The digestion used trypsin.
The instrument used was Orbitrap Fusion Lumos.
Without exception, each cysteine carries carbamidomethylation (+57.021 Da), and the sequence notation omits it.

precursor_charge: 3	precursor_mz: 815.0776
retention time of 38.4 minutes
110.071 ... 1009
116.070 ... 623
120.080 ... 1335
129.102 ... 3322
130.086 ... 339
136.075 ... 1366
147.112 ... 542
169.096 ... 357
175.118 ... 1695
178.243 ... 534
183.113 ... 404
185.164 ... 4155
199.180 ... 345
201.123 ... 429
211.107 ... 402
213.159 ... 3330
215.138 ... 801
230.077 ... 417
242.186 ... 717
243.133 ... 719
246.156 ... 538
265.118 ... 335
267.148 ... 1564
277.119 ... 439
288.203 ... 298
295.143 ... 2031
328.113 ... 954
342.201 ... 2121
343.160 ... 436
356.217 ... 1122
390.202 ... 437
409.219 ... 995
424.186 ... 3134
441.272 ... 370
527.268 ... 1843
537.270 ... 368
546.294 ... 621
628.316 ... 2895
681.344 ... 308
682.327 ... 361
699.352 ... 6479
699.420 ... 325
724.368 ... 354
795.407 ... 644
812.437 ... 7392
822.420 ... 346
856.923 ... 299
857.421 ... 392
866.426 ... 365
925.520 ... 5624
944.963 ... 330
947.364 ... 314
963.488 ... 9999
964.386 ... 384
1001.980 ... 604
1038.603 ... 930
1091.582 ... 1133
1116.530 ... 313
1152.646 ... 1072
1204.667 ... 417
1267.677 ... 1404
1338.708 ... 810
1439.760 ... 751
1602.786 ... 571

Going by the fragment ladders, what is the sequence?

The 3+ precursor ion, m/z 815.0776, has neutral mass 2442.211 Da.

Reading the y ions from the C-terminus, with water plus a proton (19.018) as the start:
y1 175.118: +156.100 = R
y2 246.156: +71.038 = A
y? 527.268: +281.112 = a gap, left open
y? 628.316: +101.048 = T
y? 699.352: +71.036 = A
y? 812.437: +113.085 = L/I
y? 925.520: +113.083 = L/I
y? 1038.603: +113.083 = L/I
y? 1152.646: +114.043 = N
y? 1267.677: +115.031 = D
y? 1338.708: +71.031 = A
y? 1439.760: +101.052 = T
y? 1602.786: +163.026 = M(+31.99)
Going from the last y ion to the whole peptide (MH+): 840.43 = a gap, left open

b ions, from the N-terminus, starting at a proton (1.007):
b2 213.159: +212.152 = a gap consistent with L/I + V
b3 342.201: +129.042 = E
b4 441.272: +99.071 = V

Joining the ladders at b 441.272 and y 1602.786: 400.17 = a gap, left open

Partial sequence: <gap 212.152>EV<gap 400.17>M(+31.99)TADNLLLAT<gap 281.112>AR. Leu and Ile weigh the same, so both are written L.

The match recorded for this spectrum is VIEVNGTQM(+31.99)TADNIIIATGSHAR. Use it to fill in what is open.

212.152 Da is VI, whose residues add up to 212.152.
400.17 Da is NGTQ, whose residues add up to 400.171.
281.112 Da is GSH, whose residues add up to 281.112.
Its calculated mass is 2442.217 Da, and the precursor gives 2442.211.

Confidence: strong, 90%
Interpreted peaks: 110.071 is imm H, 175.118 is y_1, 185.164 is a_2, 213.159 is b_2, 215.138 is internal-IE-28, 230.077 is internal-DN, 243.133 is internal-IE, 246.156 is y_2, 342.201 is b_3, 343.160 is internal-EVN, 441.272 is b_4, 527.268 is y_5, 628.316 is y_6, 681.344 is y_7-18, 682.327 is y_7-17, 699.352 is y_7, 795.407 is y_8-17, 812.437 is y_8, 856.923 is y_16-18^2, 857.421 is y_16-17^2, 925.520 is y_9, 944.963 is y_18^2, 1001.980 is y_19^2, 1038.603 is y_10, 1152.646 is y_11, 1267.677 is y_12, 1338.708 is y_13, 1439.760 is y_14, 1602.786 is y_15